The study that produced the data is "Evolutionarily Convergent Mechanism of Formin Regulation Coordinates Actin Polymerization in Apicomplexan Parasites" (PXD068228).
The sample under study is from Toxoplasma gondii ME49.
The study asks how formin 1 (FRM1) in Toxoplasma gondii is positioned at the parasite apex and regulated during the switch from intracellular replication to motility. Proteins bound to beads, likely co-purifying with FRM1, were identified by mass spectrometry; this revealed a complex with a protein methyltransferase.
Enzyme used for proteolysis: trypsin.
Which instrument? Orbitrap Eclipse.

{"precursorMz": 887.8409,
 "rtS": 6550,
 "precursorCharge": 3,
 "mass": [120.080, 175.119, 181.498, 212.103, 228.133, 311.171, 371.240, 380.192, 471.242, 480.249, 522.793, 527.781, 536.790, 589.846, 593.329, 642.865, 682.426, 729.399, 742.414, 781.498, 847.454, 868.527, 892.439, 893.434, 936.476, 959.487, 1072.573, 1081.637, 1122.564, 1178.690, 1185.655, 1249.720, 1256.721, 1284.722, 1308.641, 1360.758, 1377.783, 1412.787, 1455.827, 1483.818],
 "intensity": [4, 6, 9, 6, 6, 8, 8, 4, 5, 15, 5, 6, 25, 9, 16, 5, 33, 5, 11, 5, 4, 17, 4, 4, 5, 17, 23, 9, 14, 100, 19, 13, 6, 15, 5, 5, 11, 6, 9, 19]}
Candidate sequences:
1. DLC[Carbamidomethyl]K[Trimethyl]VATELLVQAPGGVSVPTLPVR (fairly high, 85%)
Mods: carbamidomethylation on C3 and trimethylation on K4; Chemical formula: C119H205N31O35S; Calculated monoisotopic mass: 2660.4935 Da; Precursor error: +2.8 ppm; Bonds covered: 13 of 24; Protein's organism: Toxoplasma gondii; Residues whose order the peaks leave open: D1-A6, T7-E8, G15-V17, P20-L22, P23-V24
Annotation:
  175.12 y1
  371.24 y3
  682.43 y6
  781.50 y7
  868.53 y8
  1081.64 y11
  1178.69 y12
  589.85 y12^2
  1249.72 y13
  1377.78 y14
  729.40 b6
  959.49 b8
  480.25 b8^2
  1072.57 b9
  536.79 b9^2
  1185.66 b10
  593.33 b10^2
  1284.72 b11
  642.87 b11^2
  1412.79 b12
  1483.82 b13
  742.41 b13^2
  1360.76 y14-17
  471.24 b8-18^2
  527.78 b9-18^2
  1256.72 a11
  1455.83 a13
  212.10 int PGG
  228.13 int VQ
  311.17 int PGGV